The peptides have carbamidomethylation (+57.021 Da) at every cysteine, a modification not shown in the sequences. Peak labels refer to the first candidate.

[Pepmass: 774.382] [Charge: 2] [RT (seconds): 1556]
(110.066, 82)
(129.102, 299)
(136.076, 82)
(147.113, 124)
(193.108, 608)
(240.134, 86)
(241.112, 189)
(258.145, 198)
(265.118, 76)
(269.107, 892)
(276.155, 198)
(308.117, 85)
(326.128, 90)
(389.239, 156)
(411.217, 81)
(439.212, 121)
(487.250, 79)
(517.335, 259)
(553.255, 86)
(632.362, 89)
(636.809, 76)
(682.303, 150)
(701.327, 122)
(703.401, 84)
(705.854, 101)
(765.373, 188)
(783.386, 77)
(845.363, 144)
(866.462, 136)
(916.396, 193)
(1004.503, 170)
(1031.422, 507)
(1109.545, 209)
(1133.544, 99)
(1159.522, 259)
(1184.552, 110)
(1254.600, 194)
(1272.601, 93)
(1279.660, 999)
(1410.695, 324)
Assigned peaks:
- y_1 +K, 147.113
- y_2 +E, 276.155
- y_3 +I, 389.239
- y_4 +K, 517.335
- y_5 +D, 632.362
- y_6 +A, 703.401
- y_7 +Y, 866.462
- y_9 +NE, 1109.545
- y_11 +GL, 1279.660
- y_12 +M, 1410.695
- y_12^2, 705.854
- b_2 +HM, 269.107
- b_3 +G, 326.128
- b_4 +L, 439.212
- b_5 +N, 553.255
- b_6 +E, 682.303
- b_7 +Y, 845.363
- b_8 +A, 916.396
- b_9 +D, 1031.422
- b_10 +K, 1159.522
- b_11 +I, 1272.601
- b_11^2, 636.809
- b_12^2 +E, 701.327
- y_1-18, 129.102
- y_2-18, 258.145
- b_3-18, 308.117
- b_11-18, 1254.600
- a_2, 241.112
- a_4, 411.217
- prec-18^2, 765.373
- immonium Y, 136.076
Call: HMGLNEYADKIEK
Conf.: confident, 99%
Elemental formula: C67H106N18O22S | Share of listed intensity explained: 83% | Cleavages seen: 12 of 12 | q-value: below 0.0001 | From protein: Isocitrate dehydrogenase [NAD] subunit 2, mitochondrial (SMACR_00855, A0A8S9A8N9) | Protein positions: 334-346 | Species: Sordaria macrospora | Measured neutral mass: 1546.749 Da

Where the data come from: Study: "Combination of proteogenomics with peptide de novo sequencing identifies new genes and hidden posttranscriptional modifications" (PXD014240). Source species: Sordaria macrospora. Conditions of this sample: strain: R19027 (wild type); genotype: wild type; genome: PRJNA391581; material: mycelium; time: 7 days; medium: BMM liquid medium; method: trypsin digestion, pH 8. Proteins were proteolysed with trypsin.